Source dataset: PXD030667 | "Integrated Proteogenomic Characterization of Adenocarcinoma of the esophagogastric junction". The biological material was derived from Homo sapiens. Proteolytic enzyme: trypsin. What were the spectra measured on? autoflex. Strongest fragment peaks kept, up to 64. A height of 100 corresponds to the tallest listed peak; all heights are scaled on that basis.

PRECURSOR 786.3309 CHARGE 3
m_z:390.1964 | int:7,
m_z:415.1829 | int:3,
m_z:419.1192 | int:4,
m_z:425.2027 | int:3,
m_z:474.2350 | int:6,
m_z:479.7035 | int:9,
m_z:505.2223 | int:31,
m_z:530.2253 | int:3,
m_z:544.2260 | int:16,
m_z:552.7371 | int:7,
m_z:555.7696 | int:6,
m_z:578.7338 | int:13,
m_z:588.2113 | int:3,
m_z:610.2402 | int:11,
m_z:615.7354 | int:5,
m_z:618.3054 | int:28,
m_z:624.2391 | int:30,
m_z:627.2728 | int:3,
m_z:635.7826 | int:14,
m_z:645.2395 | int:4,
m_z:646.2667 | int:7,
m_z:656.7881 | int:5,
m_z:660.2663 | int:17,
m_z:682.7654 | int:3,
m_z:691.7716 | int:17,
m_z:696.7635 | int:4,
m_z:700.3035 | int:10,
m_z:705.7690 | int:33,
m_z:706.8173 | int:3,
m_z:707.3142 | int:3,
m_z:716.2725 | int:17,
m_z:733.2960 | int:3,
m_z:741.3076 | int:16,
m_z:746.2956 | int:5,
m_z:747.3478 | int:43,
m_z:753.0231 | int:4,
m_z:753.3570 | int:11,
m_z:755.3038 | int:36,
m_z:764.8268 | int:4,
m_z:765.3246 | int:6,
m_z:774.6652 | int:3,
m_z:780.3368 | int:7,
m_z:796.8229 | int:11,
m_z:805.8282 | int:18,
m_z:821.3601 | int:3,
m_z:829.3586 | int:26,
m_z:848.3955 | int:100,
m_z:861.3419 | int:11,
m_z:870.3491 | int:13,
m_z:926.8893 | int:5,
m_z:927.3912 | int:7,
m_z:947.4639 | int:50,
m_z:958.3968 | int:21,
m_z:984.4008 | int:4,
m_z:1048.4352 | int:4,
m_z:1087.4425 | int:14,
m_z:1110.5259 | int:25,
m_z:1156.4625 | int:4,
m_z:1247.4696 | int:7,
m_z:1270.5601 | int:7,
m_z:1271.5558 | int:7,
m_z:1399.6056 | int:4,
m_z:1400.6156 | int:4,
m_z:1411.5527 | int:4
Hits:
1) VHS[+79.9663]PSGALEEC[+57.0215]YVTEIDQDK - 0.85
2) VHSPS[+79.9663]GALEEC[+57.0215]YVTEIDQDK - 0.10
The doubt is over which residue is modified.
Mods: phosphorylation on S3 and carbamidomethylation on C11; Chemical formula: C96H150N25O40PS; Calculated monoisotopic mass: 2355.9930 Da; Precursor error: -9.4 ppm; Bonds covered: 14 of 19; Taxon: Homo sapiens; Precursor neutral mass: 2355.971 Da
Marked peaks (best match):
y3: 390.1964
y4: 505.2223
y5: 618.3054
y6: 747.3478
y7: 848.3955
y8: 947.4639
y8^2: 474.2350
y9: 1110.5259
y9^2: 555.7696
y10: 1270.5601
y10^2: 635.7826
y11: 1399.6056
y11^2: 700.3035
y12^2: 764.8268
y13^2: 821.3601
b5: 588.2113
b6: 645.2395
b7: 716.2725
b8: 829.3586
b8^2: 415.1829
b9: 958.3968
b9^2: 479.7035
b10: 1087.4425
b10^2: 544.2260
b11: 1247.4696
b11^2: 624.2391
b12^2: 705.7690
b13^2: 755.3038
b14^2: 805.8282
b15^2: 870.3491
b16^2: 926.8893
b17^2: 984.4008
b18^2: 1048.4352
y10-NH3^2: 627.2728
b12-H3PO4^2: 656.7881
b12-H2O^2: 696.7635
b13-H2O^2: 746.2956
b14-H2O^2: 796.8229
b15-H2O^2: 861.3419
parent-H2O^3: 780.3368
int EEC[+57.0215]: 419.1192
y12^2 M+1: 765.3246
b16^2 M+1: 927.3912
y10 M+1: 1271.5558
y11 M+1: 1400.6156